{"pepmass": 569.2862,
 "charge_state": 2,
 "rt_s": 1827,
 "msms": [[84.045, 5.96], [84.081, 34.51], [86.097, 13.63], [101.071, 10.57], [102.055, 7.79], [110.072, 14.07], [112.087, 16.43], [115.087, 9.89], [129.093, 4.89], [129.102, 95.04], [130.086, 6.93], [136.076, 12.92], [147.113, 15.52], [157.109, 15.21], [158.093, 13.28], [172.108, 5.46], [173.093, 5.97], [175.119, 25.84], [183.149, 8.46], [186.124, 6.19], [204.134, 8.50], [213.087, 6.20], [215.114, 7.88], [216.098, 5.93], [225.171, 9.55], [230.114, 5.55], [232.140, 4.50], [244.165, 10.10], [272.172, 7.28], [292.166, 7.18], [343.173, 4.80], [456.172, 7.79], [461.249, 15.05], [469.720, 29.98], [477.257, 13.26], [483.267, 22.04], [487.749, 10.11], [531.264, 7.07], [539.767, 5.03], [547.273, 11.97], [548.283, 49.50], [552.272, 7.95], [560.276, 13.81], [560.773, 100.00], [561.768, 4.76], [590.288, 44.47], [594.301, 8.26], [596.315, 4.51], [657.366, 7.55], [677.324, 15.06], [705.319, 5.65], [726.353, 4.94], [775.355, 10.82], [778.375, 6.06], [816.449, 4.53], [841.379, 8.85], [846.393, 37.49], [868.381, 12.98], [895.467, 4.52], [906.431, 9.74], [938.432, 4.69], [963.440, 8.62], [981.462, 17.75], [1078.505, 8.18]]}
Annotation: 175.119 y1 | 232.140 y2 | 461.249 y4 | 590.288 y5 | 705.319 y6 | 868.381 y7 | 981.462 y8 | 548.283 b4 | 677.324 b5 | 778.375 b6 | 906.431 b7 | 157.109 y1-H2O | 158.093 y1-NH3 | 215.114 y2-NH3 | 343.173 y3-NH3 | 560.276 parent-H2O++ | 560.773 parent-NH3++ | 230.114 internal TQ | 84.045 E-H2O immonium | 86.097 L/I immonium | 101.071 Q immonium | 102.055 E immonium | 112.087 R-NH3 immonium | 136.076 Y immonium
Peptide call: RIYDETQGR
Reliability: confident
Calculated mass: 1136.5574 Da; Error: +0.4 ppm; Explained intensity: 47%; Protein: Structural maintenance of chromosomes flexible hinge domain-containing protein 1 (SMCHD1, A6NHR9); Organism: Homo sapiens

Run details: The study's record names Homo sapiens and Mus musculus. Enzyme used for proteolysis: trypsin. Measured on Q Exactive.